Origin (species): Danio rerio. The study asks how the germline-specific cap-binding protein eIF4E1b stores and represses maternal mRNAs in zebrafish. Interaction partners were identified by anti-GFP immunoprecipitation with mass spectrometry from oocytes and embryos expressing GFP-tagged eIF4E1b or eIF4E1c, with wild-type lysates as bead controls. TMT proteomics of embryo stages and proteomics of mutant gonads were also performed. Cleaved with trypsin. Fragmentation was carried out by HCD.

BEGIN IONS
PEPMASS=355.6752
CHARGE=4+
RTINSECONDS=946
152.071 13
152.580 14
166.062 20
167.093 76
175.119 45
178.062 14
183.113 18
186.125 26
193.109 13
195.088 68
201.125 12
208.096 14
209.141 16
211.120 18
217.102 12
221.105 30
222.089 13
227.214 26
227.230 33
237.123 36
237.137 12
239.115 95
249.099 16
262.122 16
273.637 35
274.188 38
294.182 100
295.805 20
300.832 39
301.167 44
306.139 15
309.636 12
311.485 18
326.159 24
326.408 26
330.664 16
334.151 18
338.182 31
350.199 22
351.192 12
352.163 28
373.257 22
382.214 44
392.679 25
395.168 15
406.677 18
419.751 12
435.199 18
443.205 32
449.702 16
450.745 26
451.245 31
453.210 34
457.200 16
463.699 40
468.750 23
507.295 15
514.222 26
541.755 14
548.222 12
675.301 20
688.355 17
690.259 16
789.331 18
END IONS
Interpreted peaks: y2 +FK at 294.182 | y4 +NV at 507.295 | y6^2 +GH at 351.192 | y9^2 +DEH at 541.755 | b2 +TH at 239.115 | b3 +V at 338.182 | b4 +D at 453.210 | b8^2 at 457.200 | b9^2 +N at 514.222 | b2-H2O at 221.105 | b4-H2O at 435.199 | a2 at 211.120 | internal-HVD at 352.163
Proposed peptide: THVDEHGHNVFK
Conf.: near certain
Mods: none
Chemical formula: C62H90N20O19
Monoisotopic mass: 1418.6691 Da
Error: +1.8 ppm
Intensity explained: 26%
Protein match: DNA replication licensing factor MCM2 (mcm2, A0A0R4IF65)
Taxon: Danio rerio
Measured neutral mass: 1418.672 Da
Residues the ladder does not order: T1-H2, E5-H6, G7-H8, F11-K12